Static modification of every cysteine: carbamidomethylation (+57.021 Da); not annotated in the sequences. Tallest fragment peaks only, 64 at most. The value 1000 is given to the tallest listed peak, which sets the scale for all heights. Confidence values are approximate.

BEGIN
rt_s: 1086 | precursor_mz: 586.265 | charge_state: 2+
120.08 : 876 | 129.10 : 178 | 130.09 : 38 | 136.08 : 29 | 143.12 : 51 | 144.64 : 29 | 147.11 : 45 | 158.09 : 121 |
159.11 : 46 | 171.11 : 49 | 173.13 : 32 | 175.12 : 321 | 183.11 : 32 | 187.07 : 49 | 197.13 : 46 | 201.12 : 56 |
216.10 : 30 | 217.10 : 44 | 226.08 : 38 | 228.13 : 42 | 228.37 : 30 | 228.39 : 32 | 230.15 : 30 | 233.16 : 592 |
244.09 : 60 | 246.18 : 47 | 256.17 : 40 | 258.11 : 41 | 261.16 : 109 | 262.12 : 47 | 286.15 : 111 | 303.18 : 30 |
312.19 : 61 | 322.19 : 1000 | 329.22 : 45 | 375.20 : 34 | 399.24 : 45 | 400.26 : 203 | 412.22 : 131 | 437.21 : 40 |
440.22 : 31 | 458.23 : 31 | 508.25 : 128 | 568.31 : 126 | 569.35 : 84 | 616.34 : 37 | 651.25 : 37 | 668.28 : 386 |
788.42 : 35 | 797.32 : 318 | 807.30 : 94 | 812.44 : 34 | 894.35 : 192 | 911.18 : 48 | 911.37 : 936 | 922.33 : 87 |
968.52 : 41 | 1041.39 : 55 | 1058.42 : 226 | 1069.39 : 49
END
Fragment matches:
  175.12 y1 +R
  322.19 y2 +F
  437.21 y3 +D
  508.25 y4 +A
  668.28 y5 +C
  797.32 y6 +E
  911.37 y7 +N
  1058.42 y8 +F
  261.16 b2 +LF
  375.20 b3 +N
  158.09 y1-NH3
  651.25 y5-NH3
  894.35 y7-NH3
  233.16 a2
  187.07 int AD
  216.10 int NE-CO
  226.08 int NE-H2O
  244.09 int NE
  262.12 int FN
  120.08 imm. F
Possible sequences: {"LFNECADFR": "99%"}
Chemical formula: C51H74N14O16S
Share of listed intensity explained: 71%
Order not shown by the fragments: none

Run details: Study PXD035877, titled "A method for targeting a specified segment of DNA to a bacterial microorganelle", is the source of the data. organism=Escherichia coli. Conditions of this sample: strain: JW0336 (Keio collection, lacI deletion); material: affinity-purified Pdu microcompartments; treatment: L-arabinose induction; dose: 0.4% L-arabinose; time: 1 h induction; medium: M9 minimal medium with 0.2% glucose; extract: SDS-PAGE gel band tryptic digest; method: nanoLC C18, solariX XR FT-ICR, HCD MS/MS. Proteolysis: trypsin. Method used for fragmentation: HCD.